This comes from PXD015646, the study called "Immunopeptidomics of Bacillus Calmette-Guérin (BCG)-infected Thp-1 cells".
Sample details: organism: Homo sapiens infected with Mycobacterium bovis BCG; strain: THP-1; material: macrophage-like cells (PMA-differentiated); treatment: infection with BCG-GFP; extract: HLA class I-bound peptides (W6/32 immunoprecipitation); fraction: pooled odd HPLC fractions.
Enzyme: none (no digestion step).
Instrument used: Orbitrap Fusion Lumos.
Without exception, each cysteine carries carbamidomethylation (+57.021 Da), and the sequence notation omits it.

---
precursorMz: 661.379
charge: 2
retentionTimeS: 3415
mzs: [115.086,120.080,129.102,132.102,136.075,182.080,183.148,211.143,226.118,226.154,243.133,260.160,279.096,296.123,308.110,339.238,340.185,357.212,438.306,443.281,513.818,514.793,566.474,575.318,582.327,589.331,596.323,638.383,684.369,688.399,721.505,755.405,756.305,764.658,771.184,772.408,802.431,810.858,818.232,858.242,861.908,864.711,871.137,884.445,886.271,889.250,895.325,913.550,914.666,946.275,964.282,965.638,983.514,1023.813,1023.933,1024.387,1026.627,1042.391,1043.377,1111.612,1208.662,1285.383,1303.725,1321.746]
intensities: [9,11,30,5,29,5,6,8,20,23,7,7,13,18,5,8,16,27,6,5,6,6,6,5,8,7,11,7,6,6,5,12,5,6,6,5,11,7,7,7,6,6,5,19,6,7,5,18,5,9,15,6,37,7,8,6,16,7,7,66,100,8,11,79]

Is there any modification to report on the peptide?
No, there is none to report.

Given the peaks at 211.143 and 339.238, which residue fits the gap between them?
The gap comes to 128.095. The residue that fits is lysine (K), residue mass 128.095.

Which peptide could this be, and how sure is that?
  LPKVEAKFINY: 99%

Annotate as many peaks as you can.
182.080  y1+
296.123  y2+
684.369  y5+
755.405  y6+
884.445  y7+
983.514  y8+
1111.612  y9+
1208.662  y10+
211.143  b2+
339.238  b3+
438.306  b4+
638.383  b6+
913.550  b8+
1026.627  b9+
513.818  b9++
279.096  y2-NH3+
596.323  y10-NH3++
183.148  a2+
1321.746  precursor+
226.154  int(PK)
357.212  int(KVE)
120.080  imm. F
136.075  imm. Y

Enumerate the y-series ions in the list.
y1, y2, y5, y6, y7, y8, y9 and y10.

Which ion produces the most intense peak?
Peak m/z 1208.662 -> y10+: the last 10 residues (PKVEAKFINY), charge 1+.

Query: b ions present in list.
b2, b3, b4, b6, b8 and b9.